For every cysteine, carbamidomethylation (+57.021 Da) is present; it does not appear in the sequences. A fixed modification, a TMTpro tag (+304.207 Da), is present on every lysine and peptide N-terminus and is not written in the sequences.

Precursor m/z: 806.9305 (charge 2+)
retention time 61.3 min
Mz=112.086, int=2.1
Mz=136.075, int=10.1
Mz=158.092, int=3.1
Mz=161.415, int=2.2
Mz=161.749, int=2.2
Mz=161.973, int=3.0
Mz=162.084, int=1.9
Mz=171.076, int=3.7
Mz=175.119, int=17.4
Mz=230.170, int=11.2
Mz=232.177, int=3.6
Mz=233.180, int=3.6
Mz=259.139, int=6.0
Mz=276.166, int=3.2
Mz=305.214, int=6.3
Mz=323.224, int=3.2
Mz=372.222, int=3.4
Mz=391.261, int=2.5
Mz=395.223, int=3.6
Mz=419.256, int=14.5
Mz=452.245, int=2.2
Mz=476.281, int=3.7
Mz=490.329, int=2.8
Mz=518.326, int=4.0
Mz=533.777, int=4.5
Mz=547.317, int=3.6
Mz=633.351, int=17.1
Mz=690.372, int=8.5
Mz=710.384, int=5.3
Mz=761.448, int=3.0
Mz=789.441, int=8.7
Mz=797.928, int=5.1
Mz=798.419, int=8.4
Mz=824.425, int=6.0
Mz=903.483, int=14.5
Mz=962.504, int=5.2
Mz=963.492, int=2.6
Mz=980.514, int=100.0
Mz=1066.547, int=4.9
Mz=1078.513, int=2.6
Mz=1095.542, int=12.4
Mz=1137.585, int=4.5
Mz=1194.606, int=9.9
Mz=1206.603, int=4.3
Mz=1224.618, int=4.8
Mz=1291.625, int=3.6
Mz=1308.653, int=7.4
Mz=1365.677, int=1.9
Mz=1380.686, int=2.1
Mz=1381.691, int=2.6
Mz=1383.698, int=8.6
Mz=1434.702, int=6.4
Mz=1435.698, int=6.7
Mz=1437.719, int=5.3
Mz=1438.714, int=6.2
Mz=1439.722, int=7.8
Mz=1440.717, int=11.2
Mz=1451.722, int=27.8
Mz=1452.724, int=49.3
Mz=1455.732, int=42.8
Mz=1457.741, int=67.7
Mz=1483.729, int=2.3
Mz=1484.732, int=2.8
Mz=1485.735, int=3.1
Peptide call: NVDGVNYASITR - 99%
Mods: only the fixed ones | Chemical formula: C63[13C]7H114N18[15N]2O23 | Precursor error: -4.8 ppm | Intensity explained: 50% | Backbone bonds with an ion: 11 of 11 | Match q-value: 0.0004 | From protein: Cathepsin Z (CTSZ, Q9UBR2) | Organism: Homo sapiens | Residues the ladder does not order: none
What each peak is:
Mz=112.086, int=2.1, label=immonium R-NH3
Mz=136.075, int=10.1, label=immonium Y
Mz=158.092, int=3.1, label=y1-NH3
Mz=161.415, int=2.2, label=?
Mz=161.749, int=2.2, label=?
Mz=161.973, int=3.0, label=?
Mz=162.084, int=1.9, label=?
Mz=171.076, int=3.7, label=?
Mz=175.119, int=17.4, label=y1
Mz=230.170, int=11.2, label=?
Mz=232.177, int=3.6, label=?
Mz=233.180, int=3.6, label=?
Mz=259.139, int=6.0, label=y2-NH3
Mz=276.166, int=3.2, label=y2
Mz=305.214, int=6.3, label=cleaved tag
Mz=323.224, int=3.2, label=?
Mz=372.222, int=3.4, label=y3-NH3
Mz=391.261, int=2.5, label=a1
Mz=395.223, int=3.6, label=?
Mz=419.256, int=14.5, label=b1
Mz=452.245, int=2.2, label=?
Mz=476.281, int=3.7, label=y4
Mz=490.329, int=2.8, label=a2
Mz=518.326, int=4.0, label=b2
Mz=533.777, int=4.5, label=?
Mz=547.317, int=3.6, label=y5
Mz=633.351, int=17.1, label=b3
Mz=690.372, int=8.5, label=b4
Mz=710.384, int=5.3, label=y6
Mz=761.448, int=3.0, label=a5
Mz=789.441, int=8.7, label=b5
Mz=797.928, int=5.1, label=parent-H2O++
Mz=798.419, int=8.4, label=parent-NH3++
Mz=824.425, int=6.0, label=y7
Mz=903.483, int=14.5, label=b6
Mz=962.504, int=5.2, label=y9-H2O
Mz=963.492, int=2.6, label=y9-NH3
Mz=980.514, int=100.0, label=y9
Mz=1066.547, int=4.9, label=b7
Mz=1078.513, int=2.6, label=y10-NH3
Mz=1095.542, int=12.4, label=y10
Mz=1137.585, int=4.5, label=b8
Mz=1194.606, int=9.9, label=y11
Mz=1206.603, int=4.3, label=b9-H2O
Mz=1224.618, int=4.8, label=b9
Mz=1291.625, int=3.6, label=?
Mz=1308.653, int=7.4, label=?
Mz=1365.677, int=1.9, label=?
Mz=1380.686, int=2.1, label=?
Mz=1381.691, int=2.6, label=?
Mz=1383.698, int=8.6, label=?
Mz=1434.702, int=6.4, label=?
Mz=1435.698, int=6.7, label=?
Mz=1437.719, int=5.3, label=?
Mz=1438.714, int=6.2, label=?
Mz=1439.722, int=7.8, label=?
Mz=1440.717, int=11.2, label=?
Mz=1451.722, int=27.8, label=?
Mz=1452.724, int=49.3, label=?
Mz=1455.732, int=42.8, label=?
Mz=1457.741, int=67.7, label=?
Mz=1483.729, int=2.3, label=?
Mz=1484.732, int=2.8, label=?
Mz=1485.735, int=3.1, label=?

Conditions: The biological material was derived from Homo sapiens. Enzyme: trypsin. How were the spectra acquired? On Orbitrap Exploris 480, using HCD.